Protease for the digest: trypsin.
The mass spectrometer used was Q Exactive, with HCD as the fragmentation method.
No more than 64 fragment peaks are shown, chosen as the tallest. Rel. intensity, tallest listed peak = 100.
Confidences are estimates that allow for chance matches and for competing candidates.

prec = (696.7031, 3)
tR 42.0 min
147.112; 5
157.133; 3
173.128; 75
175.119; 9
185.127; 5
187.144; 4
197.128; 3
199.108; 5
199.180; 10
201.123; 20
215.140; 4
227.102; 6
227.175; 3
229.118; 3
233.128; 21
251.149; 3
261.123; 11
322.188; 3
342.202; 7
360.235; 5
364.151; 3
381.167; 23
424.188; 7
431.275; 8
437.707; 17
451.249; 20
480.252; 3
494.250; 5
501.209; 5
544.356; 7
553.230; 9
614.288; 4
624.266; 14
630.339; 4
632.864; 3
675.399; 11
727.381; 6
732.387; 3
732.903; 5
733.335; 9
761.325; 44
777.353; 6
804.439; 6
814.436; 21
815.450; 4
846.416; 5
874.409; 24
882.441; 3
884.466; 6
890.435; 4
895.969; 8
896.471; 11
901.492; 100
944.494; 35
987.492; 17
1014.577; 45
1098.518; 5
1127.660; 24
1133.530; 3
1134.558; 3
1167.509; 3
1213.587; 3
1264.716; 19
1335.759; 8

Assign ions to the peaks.
901.492 -> y_8; 173.128 -> a_2; 1014.577 -> y_9; 761.325 -> int. PYYEAH; 944.494 -> y_16++; 1127.660 -> y_10; 814.436 -> y_14++; 233.128 -> int. PY-CO; 451.249 -> y_8++; 201.123 -> b_2; 1264.716 -> y_11; 624.266 -> int. PYYEA; 675.399 -> y_6; 261.123 -> int. PY; 896.471 -> y_15++ iso1; 199.180 -> int. IL-CO; 553.230 -> int. PYYE; 175.119 -> y_1; 1335.759 -> y_12; 895.969 -> y_15++; 431.275 -> y_4; 424.188 -> int. PYY; 544.356 -> y_5; 227.102 -> int. PE; 804.439 -> y_7; 884.466 -> y_8-NH3; 732.903 -> y_13++; 185.127 -> int. LA; 199.108 -> int. PE-CO; 501.209 -> int. YEAH; 360.235 -> y_3; 227.175 -> int. IL; 197.128 -> int. VP; 632.864 -> y_11++; 322.188 -> int. AHI; 157.133 -> int. LA-CO; 364.151 -> int. YEA; 251.149 -> int. HI

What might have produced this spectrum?
* TVPYYEAHILPEMLAGKR, 99%

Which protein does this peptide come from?
2,3-bisphosphoglycerate-dependent phosphoglycerate mutase (gpmA, E6MHG1, Pseudoramibacter alactolyticus), residues 160 to 177.

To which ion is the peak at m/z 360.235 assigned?
The peak at m/z 360.235 comes from y_3, that is, the last 3 residues (GKR), charge 1+.

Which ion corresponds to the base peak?
The ion y_8 gives the peak at m/z 901.492; it corresponds to the last 8 residues (PEMLAGKR), charge 1+.

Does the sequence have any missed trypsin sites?
Missed sites: 1, after K17.